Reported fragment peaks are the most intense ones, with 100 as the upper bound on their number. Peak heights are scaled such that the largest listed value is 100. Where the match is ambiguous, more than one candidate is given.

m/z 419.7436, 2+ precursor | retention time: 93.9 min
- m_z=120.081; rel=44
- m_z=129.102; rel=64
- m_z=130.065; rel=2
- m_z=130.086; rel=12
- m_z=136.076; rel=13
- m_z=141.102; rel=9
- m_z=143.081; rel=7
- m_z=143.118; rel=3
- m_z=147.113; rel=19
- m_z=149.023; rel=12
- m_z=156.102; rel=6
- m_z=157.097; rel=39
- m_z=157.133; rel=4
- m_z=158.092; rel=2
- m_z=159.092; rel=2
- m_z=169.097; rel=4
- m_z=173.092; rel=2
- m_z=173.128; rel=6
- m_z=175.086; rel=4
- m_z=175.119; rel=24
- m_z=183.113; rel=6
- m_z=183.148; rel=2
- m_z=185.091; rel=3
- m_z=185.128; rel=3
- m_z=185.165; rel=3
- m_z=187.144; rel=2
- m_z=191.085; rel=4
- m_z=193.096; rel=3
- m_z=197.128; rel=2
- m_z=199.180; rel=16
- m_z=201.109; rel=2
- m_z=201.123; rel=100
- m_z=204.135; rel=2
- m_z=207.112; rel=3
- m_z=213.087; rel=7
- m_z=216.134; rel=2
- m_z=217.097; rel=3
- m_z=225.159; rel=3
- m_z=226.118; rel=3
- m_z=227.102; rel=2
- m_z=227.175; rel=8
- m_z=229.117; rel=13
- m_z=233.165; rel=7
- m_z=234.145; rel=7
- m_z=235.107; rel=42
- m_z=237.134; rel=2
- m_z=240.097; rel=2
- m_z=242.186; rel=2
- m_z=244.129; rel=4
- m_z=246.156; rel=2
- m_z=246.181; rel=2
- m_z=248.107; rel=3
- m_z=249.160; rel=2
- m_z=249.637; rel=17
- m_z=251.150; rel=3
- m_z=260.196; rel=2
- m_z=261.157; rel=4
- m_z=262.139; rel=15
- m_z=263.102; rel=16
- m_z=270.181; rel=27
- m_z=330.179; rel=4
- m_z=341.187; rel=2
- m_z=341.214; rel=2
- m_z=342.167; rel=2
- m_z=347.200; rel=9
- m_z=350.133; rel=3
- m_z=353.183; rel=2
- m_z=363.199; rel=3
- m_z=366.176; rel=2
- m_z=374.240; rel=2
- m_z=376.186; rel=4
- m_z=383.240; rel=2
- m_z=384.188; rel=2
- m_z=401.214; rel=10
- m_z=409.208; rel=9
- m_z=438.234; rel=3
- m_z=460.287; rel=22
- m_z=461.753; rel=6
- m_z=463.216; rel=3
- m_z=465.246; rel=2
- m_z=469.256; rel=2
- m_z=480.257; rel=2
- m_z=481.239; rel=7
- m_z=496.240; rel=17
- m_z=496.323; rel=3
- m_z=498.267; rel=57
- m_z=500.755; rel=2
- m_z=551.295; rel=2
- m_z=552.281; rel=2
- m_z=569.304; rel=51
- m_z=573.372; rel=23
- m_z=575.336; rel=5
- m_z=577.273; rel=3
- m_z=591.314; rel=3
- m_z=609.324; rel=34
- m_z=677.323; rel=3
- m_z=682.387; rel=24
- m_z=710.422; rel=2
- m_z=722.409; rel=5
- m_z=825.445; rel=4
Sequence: GVLM(ox)FKK
Match confidence: 55%
Observed mass: 837.473 Da
Peak annotations: 129.102 (a2), 120.081 (immonium F), 157.097 (b2), 270.181 (b3), 682.387 (y5), 147.113 (y1), 130.086 (y1-NH3), 242.186 (a3), 552.281 (y4-NH3)
Another precursor seems to contribute: ISMPDVDLHVK [z=3] - 201.123 (b2), 246.181 (y2), 383.240 (y3), 496.323 (y4), 710.422 (y6), 825.445 (y7)

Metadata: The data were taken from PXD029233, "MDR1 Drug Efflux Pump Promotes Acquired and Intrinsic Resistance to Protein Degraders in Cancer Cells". Sample: Homo sapiens. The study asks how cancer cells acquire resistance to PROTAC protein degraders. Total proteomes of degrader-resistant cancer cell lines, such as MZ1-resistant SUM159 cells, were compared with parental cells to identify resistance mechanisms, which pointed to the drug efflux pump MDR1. Sample details: strain: SUM159; material: cancer cells; resistance: MZ1-resistant; extract: total proteome. Proteins were cut into peptides with trypsin. Frag. method: HCD.